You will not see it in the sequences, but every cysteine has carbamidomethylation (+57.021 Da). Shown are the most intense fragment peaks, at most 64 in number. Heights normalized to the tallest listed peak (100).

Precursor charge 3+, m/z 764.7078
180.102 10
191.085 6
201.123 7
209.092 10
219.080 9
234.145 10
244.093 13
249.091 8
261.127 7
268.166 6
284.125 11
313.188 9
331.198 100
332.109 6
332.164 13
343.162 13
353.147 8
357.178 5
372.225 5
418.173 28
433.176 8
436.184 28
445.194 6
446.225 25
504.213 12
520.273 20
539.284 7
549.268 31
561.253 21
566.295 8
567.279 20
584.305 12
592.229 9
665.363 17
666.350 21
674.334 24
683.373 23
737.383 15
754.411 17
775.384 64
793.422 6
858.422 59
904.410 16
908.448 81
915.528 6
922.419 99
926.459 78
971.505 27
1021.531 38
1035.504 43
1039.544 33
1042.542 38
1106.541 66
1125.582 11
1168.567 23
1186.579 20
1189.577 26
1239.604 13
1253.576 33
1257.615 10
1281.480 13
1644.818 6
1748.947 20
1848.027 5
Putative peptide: QPGSTIVAGDIM[Oxidation]AIM[Oxidation]TLDDPSK
Conf.: 0.99
Modified residues: oxidation on M12 and oxidation on M15; Calculated monoisotopic mass: 2291.1025 Da; Precursor mass error: -0.4 ppm; Backbone bonds with an ion: 14 of 21; Protein match: Acetyl-CoA carboxylase (ACC1, Q00955)
Assignments: y2 at 234.145, y3 at 331.198, y4 at 446.225, y5 at 561.253, y6 at 674.334, y7 at 775.384, y8 at 922.419, y9 at 1035.504, y10 at 1106.541, y11 at 1253.576, b6 at 584.305, b7 at 683.373, b8 at 754.411, b10 at 926.459, b11 at 1039.544, b12 at 1186.579, b13 at 1257.615, y3-H2O at 313.188, y8-CH4SO at 858.422, y8-H2O at 904.410, y9-CH4SO at 971.505, y10-CH4SO at 1042.542, y11-CH4SO at 1189.577, y16-CH4SO at 1644.818, b2-NH3 at 209.092, b4-NH3 at 353.147, b6-H2O at 566.295, b6-NH3 at 567.279, b7-H2O at 665.363, b7-NH3 at 666.350, b8-NH3 at 737.383, b9-H2O at 793.422, b10-H2O at 908.448, b11-H2O at 1021.531, b12-H2O at 1168.567, b13-H2O at 1239.604, int M[Oxidation]A-CO at 191.085, int M[Oxidation]A at 219.080, int AGD at 244.093, int M[Oxidation]T at 249.091, int IM[Oxidation] at 261.127, int IM[Oxidation]A at 332.164, int PGST at 343.162, int AGDI at 357.178, int GDIM[Oxidation] at 433.176, int TLDD at 445.194

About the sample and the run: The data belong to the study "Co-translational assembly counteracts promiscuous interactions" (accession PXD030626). In terms of species, the sample is from Saccharomyces cerevisiae. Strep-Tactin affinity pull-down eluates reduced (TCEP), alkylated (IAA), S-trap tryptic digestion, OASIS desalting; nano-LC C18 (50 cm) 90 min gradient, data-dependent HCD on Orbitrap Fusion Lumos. Sample conditions: material: affinity pull-down eluate. Digestion was done with trypsin. The instrument was Orbitrap Fusion Lumos. Processing: isotope clusters collapsed and converted to charge 1; other peaks left as measured.